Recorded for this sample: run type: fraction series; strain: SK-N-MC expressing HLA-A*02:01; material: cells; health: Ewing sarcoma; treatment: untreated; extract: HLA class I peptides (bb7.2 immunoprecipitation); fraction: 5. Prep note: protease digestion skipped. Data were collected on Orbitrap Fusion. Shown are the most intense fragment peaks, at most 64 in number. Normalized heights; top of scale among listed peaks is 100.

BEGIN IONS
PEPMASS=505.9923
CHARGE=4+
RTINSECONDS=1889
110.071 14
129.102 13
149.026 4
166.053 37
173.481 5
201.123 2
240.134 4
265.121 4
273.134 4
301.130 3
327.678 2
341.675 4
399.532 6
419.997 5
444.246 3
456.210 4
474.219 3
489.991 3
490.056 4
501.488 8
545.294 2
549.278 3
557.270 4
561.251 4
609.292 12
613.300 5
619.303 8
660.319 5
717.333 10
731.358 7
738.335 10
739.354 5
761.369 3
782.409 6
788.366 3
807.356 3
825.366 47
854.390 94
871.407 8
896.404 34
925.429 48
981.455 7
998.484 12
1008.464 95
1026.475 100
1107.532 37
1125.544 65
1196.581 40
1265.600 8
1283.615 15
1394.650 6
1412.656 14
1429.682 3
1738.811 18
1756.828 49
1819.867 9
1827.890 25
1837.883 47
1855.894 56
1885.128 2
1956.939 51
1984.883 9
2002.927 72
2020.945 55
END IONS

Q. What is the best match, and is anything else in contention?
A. HYRGPAGDATVASEKESVM(ox) [almost certain, 99%]

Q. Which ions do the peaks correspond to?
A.
  166.053 y1
  265.121 y2
  609.292 y5
  738.335 y6
  825.366 y7
  896.404 y8
  301.130 b2
  341.675 b6^2
  854.390 b8
  925.429 b9
  1026.475 b10
  1125.544 b11
  1196.581 b12
  399.532 b12^3
  1283.615 b13
  1412.656 b14
  557.270 b16^3
  1756.828 b17
  1855.894 b18
  619.303 b18^3
  201.123 y2-64
  545.294 y5-64
  761.369 y7-64
  807.356 y7-18
  1008.464 b10-18
  1107.532 b11-18
  1265.600 b13-18
  1394.650 b14-18
  1738.811 b17-18
  1837.883 b18-18
  273.134 a2
  998.484 a10
  1827.890 a18
  489.991 precursor-64^4
  501.488 precursor-18^4
  2020.945 precursor
  444.246 int(KESV)
  474.219 int(SEKE)
  110.071 H immonium